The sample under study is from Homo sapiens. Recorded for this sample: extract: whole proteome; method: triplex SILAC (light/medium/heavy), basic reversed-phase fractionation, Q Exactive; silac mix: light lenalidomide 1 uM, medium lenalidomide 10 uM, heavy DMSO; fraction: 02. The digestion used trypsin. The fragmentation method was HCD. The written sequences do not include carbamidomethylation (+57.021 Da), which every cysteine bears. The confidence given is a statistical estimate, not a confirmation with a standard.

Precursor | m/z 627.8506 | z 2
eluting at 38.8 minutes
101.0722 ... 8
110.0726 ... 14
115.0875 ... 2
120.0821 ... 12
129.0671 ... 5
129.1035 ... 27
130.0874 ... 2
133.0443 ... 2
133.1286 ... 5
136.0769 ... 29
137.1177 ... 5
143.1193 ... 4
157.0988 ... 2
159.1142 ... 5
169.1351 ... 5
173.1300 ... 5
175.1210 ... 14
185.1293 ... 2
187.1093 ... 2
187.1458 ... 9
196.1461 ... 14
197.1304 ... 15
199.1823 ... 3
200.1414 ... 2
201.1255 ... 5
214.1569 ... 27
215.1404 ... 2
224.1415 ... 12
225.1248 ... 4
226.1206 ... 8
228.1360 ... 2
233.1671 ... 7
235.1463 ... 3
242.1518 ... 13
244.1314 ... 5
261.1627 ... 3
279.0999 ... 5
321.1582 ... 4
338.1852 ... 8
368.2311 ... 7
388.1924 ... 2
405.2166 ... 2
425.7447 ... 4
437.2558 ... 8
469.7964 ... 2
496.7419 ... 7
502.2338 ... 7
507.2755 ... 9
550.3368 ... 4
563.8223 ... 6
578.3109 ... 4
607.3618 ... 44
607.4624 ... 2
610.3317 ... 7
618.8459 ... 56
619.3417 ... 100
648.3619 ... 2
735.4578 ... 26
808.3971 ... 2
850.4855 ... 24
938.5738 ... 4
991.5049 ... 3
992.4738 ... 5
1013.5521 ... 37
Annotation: y1 = 175.12; y2 = 338.19; y3 = 437.26; y4 = 550.34; y5 = 607.36; y6 = 735.46; y6^2 = 368.23; y7 = 850.49; y7^2 = 425.74; y8 = 1013.55; y8^2 = 507.28; y9^2 = 563.82; b2 = 242.15; b3 = 405.22; y2-17 = 321.16; b2-18 = 224.14; b2-17 = 225.12; b3-17 = 388.19; b4-18 = 502.23; a1 = 101.07; a2 = 214.16; p-18^2 = 618.85; p-17^2 = 619.34; internal-DK = 244.13; internal-YD = 279.10; imm Y = 136.08
Proposed sequence: QLYDKGLVYR [99%]
PTMs: none
Calculated monoisotopic mass: 1253.6768 Da
Explained intensity: 69%
Protein match: Isoleucine--tRNA ligase, cytoplasmic (IARS1, P41252)
Species: Homo sapiens
Neutral mass: 1253.687 Da